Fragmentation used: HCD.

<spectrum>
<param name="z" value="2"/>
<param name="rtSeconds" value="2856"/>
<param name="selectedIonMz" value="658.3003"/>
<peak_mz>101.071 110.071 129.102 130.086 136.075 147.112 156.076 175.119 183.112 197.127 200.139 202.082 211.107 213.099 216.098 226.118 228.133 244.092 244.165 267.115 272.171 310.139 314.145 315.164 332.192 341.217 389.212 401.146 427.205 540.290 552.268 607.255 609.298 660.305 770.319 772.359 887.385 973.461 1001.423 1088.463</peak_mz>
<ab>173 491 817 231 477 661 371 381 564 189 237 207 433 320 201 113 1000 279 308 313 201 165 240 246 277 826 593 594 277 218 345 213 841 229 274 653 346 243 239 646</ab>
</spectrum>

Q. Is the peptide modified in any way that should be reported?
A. No, there is none to report.

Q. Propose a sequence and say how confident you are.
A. LNSNDYGYGGQK
Match confidence: high, 99%

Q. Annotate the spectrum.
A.
147.112 y1
332.192 y3
389.212 y4
609.298 y6
772.359 y7
887.385 y8
1001.423 y9
1088.463 y10
228.133 b2
315.164 b3
129.102 y1-H2O
130.086 y1-NH3
211.107 b2-NH3
200.139 a2
202.082 internal NS
101.071 imm. Q
136.075 imm. Y

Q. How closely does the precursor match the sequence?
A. The calculated m/z comes out at 658.2993, for an error of +1.5 ppm.